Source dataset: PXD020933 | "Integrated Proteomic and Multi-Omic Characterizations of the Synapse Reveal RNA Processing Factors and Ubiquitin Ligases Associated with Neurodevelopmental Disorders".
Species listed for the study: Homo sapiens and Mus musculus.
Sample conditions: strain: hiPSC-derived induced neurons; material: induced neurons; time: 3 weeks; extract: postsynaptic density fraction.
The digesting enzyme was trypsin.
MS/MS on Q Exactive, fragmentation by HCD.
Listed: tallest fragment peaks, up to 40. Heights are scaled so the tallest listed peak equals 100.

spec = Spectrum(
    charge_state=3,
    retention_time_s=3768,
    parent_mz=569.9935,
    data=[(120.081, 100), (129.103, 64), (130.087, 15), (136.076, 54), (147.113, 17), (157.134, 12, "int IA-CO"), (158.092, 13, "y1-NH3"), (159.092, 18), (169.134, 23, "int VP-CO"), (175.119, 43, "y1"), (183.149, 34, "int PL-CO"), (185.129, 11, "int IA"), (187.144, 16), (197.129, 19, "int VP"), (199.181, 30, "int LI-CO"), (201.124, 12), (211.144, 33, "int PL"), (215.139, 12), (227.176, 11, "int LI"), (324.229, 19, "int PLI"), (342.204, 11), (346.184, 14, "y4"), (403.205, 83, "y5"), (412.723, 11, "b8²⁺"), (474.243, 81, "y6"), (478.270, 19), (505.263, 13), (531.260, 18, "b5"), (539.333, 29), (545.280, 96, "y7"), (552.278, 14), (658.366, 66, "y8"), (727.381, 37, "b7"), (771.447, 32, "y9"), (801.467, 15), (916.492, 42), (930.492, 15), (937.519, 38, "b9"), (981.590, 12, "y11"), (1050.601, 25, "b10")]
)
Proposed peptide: MKDGVPVPLIIAAGGGGR
Conf.: 0.98
Could also be: n/a
Error: +5.0 ppm; Cleavages seen: 10 of 17; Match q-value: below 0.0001; Measured neutral mass: 1706.959 Da